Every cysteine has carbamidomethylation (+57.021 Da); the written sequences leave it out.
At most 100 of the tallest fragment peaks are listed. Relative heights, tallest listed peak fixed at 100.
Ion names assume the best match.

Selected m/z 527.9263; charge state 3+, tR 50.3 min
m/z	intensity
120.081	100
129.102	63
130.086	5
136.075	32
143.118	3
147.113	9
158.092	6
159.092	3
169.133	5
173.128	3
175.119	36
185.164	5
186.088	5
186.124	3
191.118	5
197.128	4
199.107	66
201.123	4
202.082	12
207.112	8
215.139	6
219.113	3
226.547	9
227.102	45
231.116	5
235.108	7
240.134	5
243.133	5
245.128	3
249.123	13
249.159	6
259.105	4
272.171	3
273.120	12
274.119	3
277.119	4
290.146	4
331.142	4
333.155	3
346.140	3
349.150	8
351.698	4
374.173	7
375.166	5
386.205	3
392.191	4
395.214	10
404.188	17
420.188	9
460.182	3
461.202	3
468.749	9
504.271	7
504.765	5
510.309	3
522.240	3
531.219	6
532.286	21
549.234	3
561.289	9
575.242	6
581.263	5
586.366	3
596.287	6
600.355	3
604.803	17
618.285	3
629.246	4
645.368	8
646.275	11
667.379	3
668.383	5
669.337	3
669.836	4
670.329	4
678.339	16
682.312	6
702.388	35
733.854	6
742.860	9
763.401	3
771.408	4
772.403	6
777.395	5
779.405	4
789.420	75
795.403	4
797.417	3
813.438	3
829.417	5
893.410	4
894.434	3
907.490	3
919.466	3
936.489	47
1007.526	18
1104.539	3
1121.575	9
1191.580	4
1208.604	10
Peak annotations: 175.119: y1 | 290.146: y2 | 404.188: y3 | 532.286: y4 | 645.368: y5 | 702.388: y6 | 351.698: y6++ | 789.420: y7 | 395.214: y7++ | 936.489: y8 | 468.749: y8++ | 1007.526: y9 | 504.271: y9++ | 1121.575: y10 | 561.289: y10++ | 1208.604: y11 | 604.803: y11++ | 678.339: y12++ | 742.860: y13++ | 227.102: b2 | 374.173: b3 | 461.202: b4 | 575.242: b5 | 158.092: y1-NH3 | 273.120: y2-NH3 | 771.408: y7-H2O | 386.205: y7-H2O++ | 919.466: y8-NH3 | 1104.539: y10-NH3 | 1191.580: y11-NH3 | 596.287: y11-NH3++ | 669.337: y12-H2O++ | 733.854: y13-H2O++ | 199.107: a2 | 186.088: NA internal | 191.118: AF-CO internal | 202.082: SN internal | 207.112: FS-CO internal | 219.113: AF internal | 235.108: FS internal | 249.123: EF-CO internal | 259.105: EF-H2O internal | 277.119: EF internal | 331.142: FSN-H2O internal | 333.155: NAF internal | 349.150: FSN internal | 420.188: FSNA internal | 120.081: imm F | 669.836: y12-H2O++ iso1
Top candidate: PEFSNAFSGLKNDR (0.99)
Chemical formula: C69H104N20O23
Matched intensity: 70%
Bonds covered: 13 of 13
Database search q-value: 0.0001
Protein match: Rubrerythrin (Ferpe_0488, H9UAT3)
Protein positions: 2-15

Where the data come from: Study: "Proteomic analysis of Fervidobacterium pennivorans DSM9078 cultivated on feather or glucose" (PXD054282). Taxon: Fervidobacterium pennivorans DSM 9078. The sample: strain: DSM 9078; genome: CP003260. The peptides result from digestion with trypsin. The instrument in this experiment was Orbitrap Exploris 480.